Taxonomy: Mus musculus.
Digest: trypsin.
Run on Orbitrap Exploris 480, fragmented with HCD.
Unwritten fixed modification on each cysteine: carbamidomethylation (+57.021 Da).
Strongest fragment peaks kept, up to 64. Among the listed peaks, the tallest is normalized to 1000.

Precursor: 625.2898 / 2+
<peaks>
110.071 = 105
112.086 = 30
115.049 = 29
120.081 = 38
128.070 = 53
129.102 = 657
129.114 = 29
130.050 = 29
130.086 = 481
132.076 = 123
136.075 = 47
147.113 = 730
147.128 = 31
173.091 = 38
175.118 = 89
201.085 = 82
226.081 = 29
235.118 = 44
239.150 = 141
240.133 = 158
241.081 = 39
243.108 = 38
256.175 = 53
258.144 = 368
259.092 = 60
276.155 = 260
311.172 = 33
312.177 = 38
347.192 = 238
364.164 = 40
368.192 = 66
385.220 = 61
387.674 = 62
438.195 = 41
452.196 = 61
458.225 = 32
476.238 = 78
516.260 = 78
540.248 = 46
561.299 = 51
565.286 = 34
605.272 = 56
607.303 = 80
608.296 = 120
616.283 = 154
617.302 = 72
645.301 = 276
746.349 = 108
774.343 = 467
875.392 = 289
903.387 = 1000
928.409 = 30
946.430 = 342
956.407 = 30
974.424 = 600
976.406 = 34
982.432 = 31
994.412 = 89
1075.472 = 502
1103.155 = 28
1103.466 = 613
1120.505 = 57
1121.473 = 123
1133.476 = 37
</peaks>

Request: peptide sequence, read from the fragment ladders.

From precursor m/z 625.2898 and charge 2+, the neutral mass comes to 1248.565 Da.

y ions: C-terminus first, starting mass water plus a proton (19.018):
y1 147.113: +128.095 = K
y2 276.155: +129.042 = E
y3 347.192: +71.037 = A
y4 476.238: +129.046 = E
y5 605.272: +129.034 = E
Delta mass, final y ion to intact peptide (MH+): 644.30 = a gap of unknown composition

The b-ion series, read from the N-terminus, with a start of 1.007 (one proton):
b2 256.175: +255.168 = possibly R + V
b3 385.220: +129.045 = E
b4 516.260: +131.040 = M
b5 645.301: +129.041 = E
b6 774.343: +129.042 = E
b7 903.387: +129.044 = E
b8 974.424: +71.037 = A
b9 1103.466: +129.042 = E
Remaining mass between the last b ion and MH+ - H2O: 128.10 = K

Together the steps give <gap 255.168>EMEEEAEK, with each open stretch written as its mass.

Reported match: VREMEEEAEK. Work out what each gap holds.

- VR: calculated 255.170, observed 255.168
Peptide mass: 1248.566 Da (calculated).

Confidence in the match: 99%
Labelled peaks: [(112.086, "immonium R-NH3"), (129.102, "y1-H2O"), (129.114, "immonium R"), (130.086, "y1-NH3"), (147.113, "y1"), (173.091, "internal EA-CO"), (201.085, "internal EA"), (239.150, "b2-NH3"), (241.081, "internal EE-H2O"), (256.175, "b2"), (258.144, "y2-H2O"), (259.092, "internal EE"), (276.155, "y2"), (347.192, "y3"), (368.192, "b3-NH3"), (385.220, "b3"), (387.674, "b6 2+"), (452.196, "b7 2+"), (458.225, "y4-H2O"), (476.238, "y4"), (516.260, "b4"), (605.272, "y5"), (616.283, "p-H2O 2+"), (617.302, "a5"), (645.301, "b5"), (746.349, "a6"), (774.343, "b6"), (875.392, "a7"), (903.387, "b7"), (946.430, "a8"), (956.407, "b8-H2O"), (974.424, "b8"), (1075.472, "a9"), (1103.466, "b9"), (1133.476, "y9-NH3")]